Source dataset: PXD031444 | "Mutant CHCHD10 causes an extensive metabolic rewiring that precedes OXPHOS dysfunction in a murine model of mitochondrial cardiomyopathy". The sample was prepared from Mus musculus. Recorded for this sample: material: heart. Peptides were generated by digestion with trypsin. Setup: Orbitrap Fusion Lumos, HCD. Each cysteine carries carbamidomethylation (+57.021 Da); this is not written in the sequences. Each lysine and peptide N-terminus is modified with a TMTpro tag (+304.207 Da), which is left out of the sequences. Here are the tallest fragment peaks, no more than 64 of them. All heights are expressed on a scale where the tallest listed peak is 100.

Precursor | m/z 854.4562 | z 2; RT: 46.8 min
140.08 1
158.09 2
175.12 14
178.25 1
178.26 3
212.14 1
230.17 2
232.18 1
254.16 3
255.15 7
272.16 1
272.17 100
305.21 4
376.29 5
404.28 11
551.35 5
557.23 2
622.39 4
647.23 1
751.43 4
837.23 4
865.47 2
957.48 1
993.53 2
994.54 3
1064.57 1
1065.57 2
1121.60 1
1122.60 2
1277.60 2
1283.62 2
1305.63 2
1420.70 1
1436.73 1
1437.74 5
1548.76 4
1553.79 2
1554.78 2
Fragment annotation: 175.12 = y1, 272.17 = y2, 957.48 = y9, 404.28 = b1, 551.35 = b2, 622.39 = b3, 751.43 = b4, 865.47 = b5, 993.53 = b6, 1064.57 = b7, 1121.60 = b8, 1436.73 = b11, 158.09 = y1-NH3, 254.16 = y2-H2O, 255.15 = y2-NH3, 376.29 = a1, 305.21 = cleaved tag, 1065.57 = b7 iso1, 1122.60 = b8 iso1
Likeliest peptide: VFAENQAGLSDPR (99%)
Modifications: only the fixed ones
Error: +3.9 ppm
Share of listed intensity explained: 81%
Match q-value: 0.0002
Residues whose order the peaks leave open: L9-D11